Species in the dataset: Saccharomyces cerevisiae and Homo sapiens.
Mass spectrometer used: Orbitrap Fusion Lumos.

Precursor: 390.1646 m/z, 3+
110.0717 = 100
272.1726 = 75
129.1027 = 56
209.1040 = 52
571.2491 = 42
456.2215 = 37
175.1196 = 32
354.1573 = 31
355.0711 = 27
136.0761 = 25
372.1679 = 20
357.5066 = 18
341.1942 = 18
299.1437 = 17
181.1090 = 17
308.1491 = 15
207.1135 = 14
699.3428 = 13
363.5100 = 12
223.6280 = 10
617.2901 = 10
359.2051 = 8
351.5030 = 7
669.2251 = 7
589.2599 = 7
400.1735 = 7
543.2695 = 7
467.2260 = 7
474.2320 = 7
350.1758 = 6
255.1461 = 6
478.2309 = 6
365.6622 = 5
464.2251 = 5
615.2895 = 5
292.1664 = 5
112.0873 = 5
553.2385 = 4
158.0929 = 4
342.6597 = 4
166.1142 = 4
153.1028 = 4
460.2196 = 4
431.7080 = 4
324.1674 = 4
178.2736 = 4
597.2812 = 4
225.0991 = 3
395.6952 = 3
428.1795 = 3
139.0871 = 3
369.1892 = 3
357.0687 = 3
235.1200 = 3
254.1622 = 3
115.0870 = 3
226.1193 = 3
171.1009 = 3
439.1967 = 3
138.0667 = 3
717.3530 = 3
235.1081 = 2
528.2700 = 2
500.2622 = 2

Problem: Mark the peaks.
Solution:
175.1196,y1+
272.1726,y2+
669.2251,y5+
209.1040,b2+
372.1679,b3+
500.2622,b4+
615.2895,b5+
308.1491,b5++
365.6622,b6++
158.0929,y1-NH3+
254.1622,y2-H2O+
255.1461,y2-NH3+
341.1942,y3-H3PO4+
171.1009,y3-H3PO4++
456.2215,y4-H3PO4+
571.2491,y5-H3PO4+
699.3428,y6-H3PO4+
350.1758,y6-H3PO4++
431.7080,y7-H3PO4++
467.2260,y8-H3PO4++
354.1573,b3-H2O+
597.2812,b5-H2O+
299.1437,b5-H2O++
400.1735,b7-H3PO4++
181.1090,a2+
357.5066,precursor-H3PO4+++
207.1135,int. AY-CO
235.1081,int. AY
292.1664,int. YK
478.2309,int. AYKD
110.0717,H immonium
112.0873,R-NH3 immonium
136.0761,Y immonium

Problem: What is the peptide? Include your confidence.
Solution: HAYKDDS(ph)PR
Certainty: confident, 99%

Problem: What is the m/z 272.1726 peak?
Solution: The peak at m/z 272.1726 belongs to y2+, i.e. the last 2 residues (PR), charge 1+.

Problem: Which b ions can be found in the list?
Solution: b2, b3, b4, b5 and b6.